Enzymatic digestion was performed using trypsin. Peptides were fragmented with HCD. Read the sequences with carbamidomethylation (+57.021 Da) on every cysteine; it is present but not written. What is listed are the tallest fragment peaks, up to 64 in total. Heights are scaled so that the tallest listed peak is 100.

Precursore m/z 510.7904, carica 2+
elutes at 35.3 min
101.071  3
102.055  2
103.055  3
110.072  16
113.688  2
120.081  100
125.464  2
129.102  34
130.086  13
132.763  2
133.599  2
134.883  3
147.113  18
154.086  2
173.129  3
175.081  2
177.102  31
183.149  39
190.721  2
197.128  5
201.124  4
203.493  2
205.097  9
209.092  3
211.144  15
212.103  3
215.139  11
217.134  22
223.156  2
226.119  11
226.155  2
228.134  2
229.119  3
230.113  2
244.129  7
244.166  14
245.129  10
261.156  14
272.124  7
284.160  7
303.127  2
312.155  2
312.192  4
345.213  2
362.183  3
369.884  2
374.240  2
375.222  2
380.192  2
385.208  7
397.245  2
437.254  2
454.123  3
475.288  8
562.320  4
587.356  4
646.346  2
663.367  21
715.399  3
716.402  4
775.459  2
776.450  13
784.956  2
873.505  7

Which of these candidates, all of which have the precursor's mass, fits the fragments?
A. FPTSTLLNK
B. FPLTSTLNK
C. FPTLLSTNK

Option B. Matched b and y ions: 8 for A, 10 for B and 7 for C.

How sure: 0.99
Annotated peaks: 120.081: F immonium, 129.102: y1-H2O, 130.086: y1-NH3, 147.113: y1, 183.149: int PL-CO, 197.128: int LT-H2O, 211.144: int PL, 215.139: int LT, 217.134: a2, 228.134: int LN, 244.129: y2-NH3, 245.129: b2, 261.156: y2, 312.192: int PLT, 374.240: y3, 437.254: y8++, 475.288: y4, 562.320: y5, 646.346: y6-NH3, 663.367: y6, 776.450: y7, 873.505: y8